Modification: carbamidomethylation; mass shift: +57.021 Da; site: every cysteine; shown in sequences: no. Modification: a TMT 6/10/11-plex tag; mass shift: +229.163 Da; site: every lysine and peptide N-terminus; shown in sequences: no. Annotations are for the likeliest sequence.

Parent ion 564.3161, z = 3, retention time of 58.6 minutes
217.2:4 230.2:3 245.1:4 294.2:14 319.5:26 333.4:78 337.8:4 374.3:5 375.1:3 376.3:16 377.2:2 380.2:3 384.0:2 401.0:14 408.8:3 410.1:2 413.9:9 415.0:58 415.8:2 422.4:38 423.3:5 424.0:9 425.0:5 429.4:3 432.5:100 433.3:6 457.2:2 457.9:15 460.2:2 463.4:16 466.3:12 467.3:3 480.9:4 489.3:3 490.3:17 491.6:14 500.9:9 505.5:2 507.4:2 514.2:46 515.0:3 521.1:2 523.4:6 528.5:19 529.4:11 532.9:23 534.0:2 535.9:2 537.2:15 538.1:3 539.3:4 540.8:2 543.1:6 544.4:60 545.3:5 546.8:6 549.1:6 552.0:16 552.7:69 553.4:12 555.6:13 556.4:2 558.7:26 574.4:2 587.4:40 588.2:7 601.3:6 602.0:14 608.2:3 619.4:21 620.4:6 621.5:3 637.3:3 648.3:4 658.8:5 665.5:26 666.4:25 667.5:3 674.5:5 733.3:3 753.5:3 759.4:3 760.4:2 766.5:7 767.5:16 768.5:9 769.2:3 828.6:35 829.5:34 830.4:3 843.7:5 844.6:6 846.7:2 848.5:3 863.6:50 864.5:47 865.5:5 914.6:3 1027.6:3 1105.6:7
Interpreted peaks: 376.3 is y1, 490.3 is y2, 619.4 is y3, 766.5 is y4, 863.6 is y5, 432.5 is y5^2, 514.2 is y6^2, 429.4 is b2, 528.5 is b3, 665.5 is b4, 333.4 is b4^2, 828.6 is b5, 415.0 is b5^2, 463.4 is b6^2, 537.2 is b7^2, 558.7 is parent-H2O^3, 377.2 is y1 13C, 620.4 is y3 13C
Top candidate: AQVHYPFENK - confident, 99%
PTMs: only the fixed ones | Formula: C73[13C]8H121N17[15N]2O20 | Mass error: +1.2 ppm | Matched intensity: 42% | Cleavages seen: 8 of 9 | Protein match: Isoleucine--tRNA ligase, cytoplasmic (IARS1, P41252) | Protein positions: 536-545 | Neutral mass: 1689.926 Da | Peptide ends: one end was not made by the enzyme | Order taken from the database: A1-Q2

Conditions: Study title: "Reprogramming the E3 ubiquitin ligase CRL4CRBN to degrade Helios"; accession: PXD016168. Organism: Homo sapiens. Recorded for this sample: run type: fraction series; strain: Jurkat; material: cells; health: T-cell acute lymphoblastic leukemia cell line; time: 4 hours; tmt channels: vehicle (DMSO) x3, ALV1 1 µM, ALV2 1 µM; fraction: 17. Protease used: trypsin. Instrument used: Orbitrap Fusion Lumos. Fragmentation used: CID. Fragments were measured at unit resolution, so match them within 0.5 m/z.